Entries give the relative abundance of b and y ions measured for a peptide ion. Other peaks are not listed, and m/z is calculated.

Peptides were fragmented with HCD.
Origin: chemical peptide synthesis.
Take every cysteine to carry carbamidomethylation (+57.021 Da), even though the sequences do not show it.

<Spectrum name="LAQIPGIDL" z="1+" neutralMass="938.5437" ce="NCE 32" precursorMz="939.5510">
<m_z>185.128 247.129 313.187 360.213 417.234 426.271 514.287 580.345 627.371 693.429</m_z>
<relInt>60 40 539 20 20 60 999 60 70 30</relInt>
<ion>"b2" "y2" "b3" "y3" "y4" "b4" "y5" "b6" "y6" "b7"</ion>
</Spectrum>

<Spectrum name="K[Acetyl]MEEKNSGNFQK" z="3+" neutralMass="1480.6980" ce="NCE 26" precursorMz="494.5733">
<m_z>147.113 275.171 302.153 340.672 344.670 397.693 401.692 422.240 431.196 445.208 461.741 473.719 526.262 530.740 536.283 560.238 590.783 593.304 604.274 656.304 668.304 680.336 688.333 794.379 802.376 889.408 922.474 946.430 1051.517 1060.473 1207.541</m_z>
<relInt>230 70 350 40 40 40 90 90 240 140 180 40 250 130 110 180 999 400 120 859 50 450 110 250 40 20 30 20 20 30 20</relInt>
<ion>"y1" "y2" "b2" "y6++" "b5++" "y7++" "b6++" "y3" "b3" "b7++" "y8++" "b8++" "y9++" "b9++" "y4" "b4" "y10++" "y5" "b10++" "y11++" "b11++" "y6" "b5" "y7" "b6" "b7" "y8" "b8" "y9" "b9" "b10"</ion>
</Spectrum>

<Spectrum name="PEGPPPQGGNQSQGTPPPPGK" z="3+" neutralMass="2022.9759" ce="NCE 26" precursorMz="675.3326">
<m_z>204.134 227.103 284.124 296.676 301.187 381.177 398.240 478.230 495.293 575.282 592.345 661.328 693.393 703.341 750.414 760.362 773.884 870.937 878.473 931.427 965.505 1059.485 1146.517 1432.645</m_z>
<relInt>30 40 130 210 100 40 240 190 230 30 999 30 50 290 370 110 90 50 50 120 160 100 40 40</relInt>
<ion>"y2" "b2" "b3" "y6++" "y3" "b4" "y4" "b5" "y5" "b6" "y6" "y14++" "y7" "b7" "y8" "b8" "y16++" "y18++" "y9" "b10" "y10" "b11" "b12" "b15"</ion>
</Spectrum>

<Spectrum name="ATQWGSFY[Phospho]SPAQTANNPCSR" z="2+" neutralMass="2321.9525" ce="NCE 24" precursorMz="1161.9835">
<m_z>175.119 262.151 301.151 487.230 519.234 544.251 631.283 633.277 747.320 778.352 818.357 918.872 919.405 1011.912 1021.382 1047.464 1075.941 1108.414 1118.501 1126.465 1215.553 1276.503 1302.586 1404.562 1545.615 1804.733 1836.737</m_z>
<relInt>60 50 210 100 969 140 50 370 350 80 320 150 649 999 370 250 250 300 70 70 939 70 839 60 340 100 100</relInt>
<ion>"y1" "y2" "b3" "b4" "y4" "b5" "b6" "y5" "y6" "b7" "y7" "y16++" "y8" "y17++" "b8" "y9" "y18++" "b9" "y10" "y19++" "y11" "b11" "y12" "b12" "y13" "b16" "y16"</ion>
</Spectrum>

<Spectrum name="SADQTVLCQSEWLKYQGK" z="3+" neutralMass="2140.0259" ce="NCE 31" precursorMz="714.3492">
<m_z>147.113 159.076 204.134 332.193 402.162 461.761 495.256 503.210 569.798 602.278 623.351 633.828 713.843 736.435 770.385 819.919 870.443 922.515 934.472 991.986 1027.504 1051.557 1138.589 1266.648 1426.678 1539.762</m_z>
<relInt>364 999 607 270 162 67 770 162 95 81 648 122 891 419 878 364 391 378 95 108 27 162 405 203 230 149</relInt>
<ion>"y1" "b2" "y2" "y3" "b4" "y7++" "y4" "b5" "y9++" "b6" "y5" "y10++" "y11++" "y6" "y12++" "y13++" "y14++" "y7" "y15++" "y16++" "y17++" "y8" "y9" "y10" "y11" "y12"</ion>
</Spectrum>

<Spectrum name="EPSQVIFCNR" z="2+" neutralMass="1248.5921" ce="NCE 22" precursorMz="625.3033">
<m_z>175.119 289.162 449.193 468.740 512.256 541.262 560.782 596.261 654.346 709.345 801.414 808.413 936.472 1023.504</m_z>
<relInt>30 90 340 30 100 50 70 999 50 899 20 310 40 80</relInt>
<ion>"y1" "y2" "y3" "y7++" "y8++" "b5" "y9++" "y4" "b6" "y5" "b7" "y6" "y7" "y8"</ion>
</Spectrum>

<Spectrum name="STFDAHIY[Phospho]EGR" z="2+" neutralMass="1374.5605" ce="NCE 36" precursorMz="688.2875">
<m_z>175.119 189.087 232.140 361.183 427.681 451.182 463.200 520.714 522.219 594.248 604.213 644.772 659.278 717.297 772.362 854.356 925.393 1015.392 1040.420 1144.435 1187.488</m_z>
<relInt>140 270 410 130 629 120 270 170 30 230 789 80 160 999 50 629 410 30 290 20 140</relInt>
<ion>"y1" "b2" "y2" "y3" "y6++" "b4" "y7++" "y8++" "b5" "y9++" "y4" "y10++" "b6" "y5" "b7" "y6" "y7" "b8" "y8" "b9" "y9"</ion>
</Spectrum>

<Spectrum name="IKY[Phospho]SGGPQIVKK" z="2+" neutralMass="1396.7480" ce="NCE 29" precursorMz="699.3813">
<m_z>147.113 242.186 275.208 374.276 456.205 485.216 487.360 512.747 562.281 578.792 642.839 686.291 712.472 769.493 826.515 911.402 913.547 1024.486 1123.555 1156.576 1251.650</m_z>
<relInt>330 210 270 190 100 240 60 200 50 320 819 70 70 70 90 170 310 220 639 999 90</relInt>
<ion>"y1" "b2" "y2" "y3" "b8++" "b3" "y4" "b9++" "b10++" "y10++" "y11++" "b6" "y6" "y7" "y8" "b8" "y9" "b9" "b10" "y10" "b11"</ion>
</Spectrum>

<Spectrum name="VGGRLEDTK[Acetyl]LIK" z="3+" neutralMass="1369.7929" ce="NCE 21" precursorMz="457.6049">
<m_z>147.113 157.097 556.309 607.859 636.370 759.461</m_z>
<relInt>10 20 10 130 999 10</relInt>
<ion>"y1" "b2" "b10++" "y10++" "y11++" "y6"</ion>
</Spectrum>

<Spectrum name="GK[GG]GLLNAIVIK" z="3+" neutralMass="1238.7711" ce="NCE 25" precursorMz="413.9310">
<m_z>147.113 236.678 260.197 300.167 329.218 349.203 357.188 359.265 384.722 385.760 470.272 472.349 543.386 583.356 657.429 697.399 768.436 770.513 940.619</m_z>
<relInt>410 90 549 110 60 60 170 999 80 50 480 629 609 330 899 180 250 200 60</relInt>
<ion>"y1" "y4++" "y2" "b2" "y6++" "b6++" "b3" "y3" "b7++" "y7++" "b4" "y4" "y5" "b5" "y6" "b6" "b7" "y7" "y9"</ion>
</Spectrum>

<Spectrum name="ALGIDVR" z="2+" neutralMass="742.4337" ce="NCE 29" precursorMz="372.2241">
<m_z>175.119 185.128 242.150 274.187 389.214 502.298 559.320 672.404</m_z>
<relInt>120 160 40 979 100 50 999 40</relInt>
<ion>"y1" "b2" "b3" "y2" "y3" "y4" "y5" "y6"</ion>
</Spectrum>

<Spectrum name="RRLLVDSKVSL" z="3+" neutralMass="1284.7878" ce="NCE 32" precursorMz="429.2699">
<m_z>132.102 157.108 219.134 270.192 319.727 377.240 420.756 484.804 533.329 534.338 577.854 648.356 753.473 840.505 968.600</m_z>
<relInt>150 20 310 10 20 729 120 999 20 130 40 10 30 20 10</relInt>
<ion>"y1" "b2++" "y2" "b4++" "b5++" "b6++" "b7++" "b8++" "y5" "b9++" "b10++" "y6" "b6" "b7" "b8"</ion>
</Spectrum>

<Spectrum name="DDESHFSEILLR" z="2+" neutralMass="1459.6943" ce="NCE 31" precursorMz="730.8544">
<m_z>175.119 231.061 288.203 360.104 401.287 447.136 507.790 514.371 551.306 584.195 615.828 643.414 673.341 730.446 818.295 877.514 947.338 1014.573 1060.422 1101.605 1173.506 1230.648 1286.590</m_z>
<relInt>190 120 60 80 90 30 450 120 180 210 250 100 120 659 40 999 70 210 60 90 40 10 10</relInt>
<ion>"y1" "b2" "y2" "b3" "y3" "b4" "y8++" "y4" "y9++" "b5" "y10++" "y5" "y11++" "y6" "b7" "y7" "b8" "y8" "b9" "y9" "b10" "y10" "b11"</ion>
</Spectrum>